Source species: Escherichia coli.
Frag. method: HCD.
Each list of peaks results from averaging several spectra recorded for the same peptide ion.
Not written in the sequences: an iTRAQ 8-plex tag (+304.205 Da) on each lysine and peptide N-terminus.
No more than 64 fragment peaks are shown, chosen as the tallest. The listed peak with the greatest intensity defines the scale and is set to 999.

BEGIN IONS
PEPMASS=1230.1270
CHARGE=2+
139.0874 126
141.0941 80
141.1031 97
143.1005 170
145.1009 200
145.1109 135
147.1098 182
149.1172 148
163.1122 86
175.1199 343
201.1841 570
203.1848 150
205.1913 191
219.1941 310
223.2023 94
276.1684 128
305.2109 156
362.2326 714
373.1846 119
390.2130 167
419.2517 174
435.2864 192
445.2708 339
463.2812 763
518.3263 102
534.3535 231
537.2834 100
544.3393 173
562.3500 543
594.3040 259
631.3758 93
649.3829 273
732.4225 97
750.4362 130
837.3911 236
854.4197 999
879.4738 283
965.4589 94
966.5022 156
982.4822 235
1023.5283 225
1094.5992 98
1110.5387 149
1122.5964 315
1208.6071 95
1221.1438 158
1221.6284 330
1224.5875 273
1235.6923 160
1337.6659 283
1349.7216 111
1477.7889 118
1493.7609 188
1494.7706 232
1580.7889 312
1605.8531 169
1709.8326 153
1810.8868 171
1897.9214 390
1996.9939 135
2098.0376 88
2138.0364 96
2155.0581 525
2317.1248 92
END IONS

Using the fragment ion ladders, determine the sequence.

Precursor m/z = 1230.1270, charge = 2+, neutral mass = 2458.239 Da.

Take water plus a proton (19.018) as the start and read the y series from the C-terminus:
y1 175.1199: +156.1021 = R
y2 276.1684: +101.0485 = T
y3 390.2130: +114.0446 = N
y4 537.2834: +147.0704 = F
y5 594.3040: +57.0206 = G
y7 854.4197: +260.1157 = maybe L/I + M(+15.99), or P + Y; order not shown
y8 982.4822: +128.0625 = Q
y9 1110.5387: +128.0565 = Q
y10 1224.5875: +114.0488 = N
y11 1337.6659: +113.0784 = L/I
y? 1493.7609: +156.0950 = maybe R, or G + V; order not shown
y? 1580.7889: +87.0280 = S
y? 1709.8326: +129.0437 = E
y? 1810.8868: +101.0542 = T
y? 1897.9214: +87.0346 = S
y? 1996.9939: +99.0725 = V
y? 2098.0376: +101.0437 = T
Step from the final y ion to the whole peptide (MH+): 361.21 = G with the terminal +304.21

b series, N-terminal end first, starting from the mass of a proton (1.007):
b1 362.2326: +361.2253 = G with the terminal +304.21
b2 463.2812: +101.0486 = T
b3 562.3500: +99.0688 = V
b4 649.3829: +87.0329 = S
b5 750.4362: +101.0533 = T
b6 879.4738: +129.0376 = E
b7 966.5022: +87.0284 = S
b8 1023.5283: +57.0261 = G
b9 1122.5964: +99.0681 = V
b10 1235.6923: +113.0959 = L/I
b11 1349.7216: +114.0293 = N
b12 1477.7889: +128.0673 = Q
b13 1605.8531: +128.0642 = Q

What the steps support is GTVSTESGVLNQQ<260.1157>GFNTR; they leave the rest open. Read L as L or I.

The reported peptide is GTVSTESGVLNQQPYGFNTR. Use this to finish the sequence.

Gap 260.1157 -> PY (260.116)
Total: 2458.240 Da calculated, 2458.239 Da from the precursor.

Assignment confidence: 0.99
Fragment matches: y1 (175.1199); y2 (276.1684); cleaved tag (305.2109); b1 (362.2326); y3-NH3 (373.1846); y3 (390.2130); a2 (435.2864); b2-H2O (445.2708); b2 (463.2812); a3 (534.3535); y4 (537.2834); b3-H2O (544.3393); b3 (562.3500); y5 (594.3040); b4-H2O (631.3758); b4 (649.3829); b5-H2O (732.4225); b5 (750.4362); y7-NH3 (837.3911); y7 (854.4197); b6 (879.4738); y8-NH3 (965.4589); b7 (966.5022); y8 (982.4822); b8 (1023.5283); a9 (1094.5992); y9 (1110.5387); b9 (1122.5964); precursor-H2O^2 (1221.1438); precursor-NH3^2 (1221.6284); y10 (1224.5875); b10 (1235.6923); y11 (1337.6659); b11 (1349.7216); b12 (1477.7889); y13 (1493.7609); y13 13C (1494.7706); y14 (1580.7889); b13 (1605.8531); y15 (1709.8326); y16 (1810.8868); y17 (1897.9214); y18 (1996.9939); y19 (2098.0376)